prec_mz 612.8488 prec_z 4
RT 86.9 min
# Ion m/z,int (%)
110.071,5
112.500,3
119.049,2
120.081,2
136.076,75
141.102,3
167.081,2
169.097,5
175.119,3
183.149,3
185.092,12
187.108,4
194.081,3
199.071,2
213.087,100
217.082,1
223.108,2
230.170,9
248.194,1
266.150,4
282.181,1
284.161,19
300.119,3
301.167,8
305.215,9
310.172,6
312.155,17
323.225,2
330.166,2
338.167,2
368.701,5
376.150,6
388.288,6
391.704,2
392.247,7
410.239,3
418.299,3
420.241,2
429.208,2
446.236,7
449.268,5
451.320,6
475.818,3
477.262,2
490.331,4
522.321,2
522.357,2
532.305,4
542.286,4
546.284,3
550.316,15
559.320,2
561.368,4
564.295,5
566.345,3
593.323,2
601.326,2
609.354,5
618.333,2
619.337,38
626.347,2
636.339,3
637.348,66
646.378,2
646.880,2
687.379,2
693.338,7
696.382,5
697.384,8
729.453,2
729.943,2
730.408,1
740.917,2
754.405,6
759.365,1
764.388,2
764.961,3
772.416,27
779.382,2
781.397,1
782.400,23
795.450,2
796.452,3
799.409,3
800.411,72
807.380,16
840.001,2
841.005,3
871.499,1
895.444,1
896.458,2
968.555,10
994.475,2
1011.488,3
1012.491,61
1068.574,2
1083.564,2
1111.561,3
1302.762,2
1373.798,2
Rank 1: [TMTpro]-DGSENLAGK[TMTpro]PALQIPSSR 90%
Mods: a TMTpro tag on the N-terminus and a TMTpro tag on K9 | Elemental formula: C93[13C]14H180N26[15N]4O34 | Bond coverage: 12 of 17 | Species: Homo sapiens | Precursor neutral mass: 2447.366 Da
Labelled peaks: 175.119 y(1), 305.215 whole tag, 392.247 a(1), 420.241 b(1), 429.208 y(4)-NH3, 446.236 y(4), 449.268 a(2), 477.262 b(2), 546.284 b(3)-H2O, 559.320 y(5), 564.295 b(3), 687.379 y(6), 693.338 b(4), 740.917 b(9)(2+), 764.961 y(12)(2+), 779.382 a(5), 807.380 b(5), 871.499 y(8), 968.555 y(9)

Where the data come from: Sampled organism(s): Homo sapiens. Digested with trypsin. MS2 spectra: HCD, acquired on Orbitrap Exploris 480.